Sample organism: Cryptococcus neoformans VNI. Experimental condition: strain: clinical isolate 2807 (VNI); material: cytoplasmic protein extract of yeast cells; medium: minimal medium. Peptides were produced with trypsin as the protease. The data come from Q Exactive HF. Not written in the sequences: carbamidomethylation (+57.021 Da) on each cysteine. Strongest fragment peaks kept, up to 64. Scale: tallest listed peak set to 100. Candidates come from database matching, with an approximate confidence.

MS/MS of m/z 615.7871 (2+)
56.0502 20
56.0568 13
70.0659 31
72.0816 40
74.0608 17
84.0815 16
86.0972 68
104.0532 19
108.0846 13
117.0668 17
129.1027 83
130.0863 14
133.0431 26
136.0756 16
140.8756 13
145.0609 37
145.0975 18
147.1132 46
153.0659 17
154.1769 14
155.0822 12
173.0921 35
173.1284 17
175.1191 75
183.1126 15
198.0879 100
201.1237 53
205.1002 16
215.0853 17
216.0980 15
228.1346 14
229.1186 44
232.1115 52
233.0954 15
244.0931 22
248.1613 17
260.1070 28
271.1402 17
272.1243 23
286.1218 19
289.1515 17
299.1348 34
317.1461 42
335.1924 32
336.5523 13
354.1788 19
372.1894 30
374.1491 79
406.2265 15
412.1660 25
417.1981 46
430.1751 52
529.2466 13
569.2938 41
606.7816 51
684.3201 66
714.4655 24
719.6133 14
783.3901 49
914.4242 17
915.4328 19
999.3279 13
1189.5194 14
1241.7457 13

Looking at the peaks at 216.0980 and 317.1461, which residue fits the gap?
Observed 101.0481, residue mass 101.0477, matched to threonine (T).

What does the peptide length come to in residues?
The peptide has 12 residues.

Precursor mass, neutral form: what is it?
1229.560 Da, i.e. (m/z − 1.00728) × 2.

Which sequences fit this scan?
GSATMVDYASTK, probability 99%

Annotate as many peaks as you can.
147.1132 y1 | 248.1613 y2 | 335.1924 y3 | 406.2265 y4 | 569.2938 y5 | 684.3201 y6 | 783.3901 y7 | 914.4242 y8 | 145.0609 b2 | 216.0980 b3 | 317.1461 b4 | 129.1027 y1-H2O | 130.0863 y1-NH3 | 198.0879 b3-H2O | 299.1348 b4-H2O | 430.1751 b5-H2O | 529.2466 b6-H2O | 117.0668 a2 | 289.1515 a4 | 606.7816 precursor-H2O^2 | 72.0816 Imm-V | 74.0608 Imm-T | 84.0815 Imm-K-NH3 | 104.0532 Imm-M | 136.0756 Imm-Y | 915.4328 y8 iso1

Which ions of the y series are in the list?
y1, y2, y3, y4, y5, y6, y7 and y8.

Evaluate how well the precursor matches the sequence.
A theoretical m/z of 615.7872 puts the error at -0.1 ppm.

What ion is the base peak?
m/z 198.0879 = b3-H2O; the first 3 residues (GSA), charge 1+ after loss of water.

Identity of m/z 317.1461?
That's b4 at m/z 317.1461, in other words the first 4 residues (GSAT), charge 1+.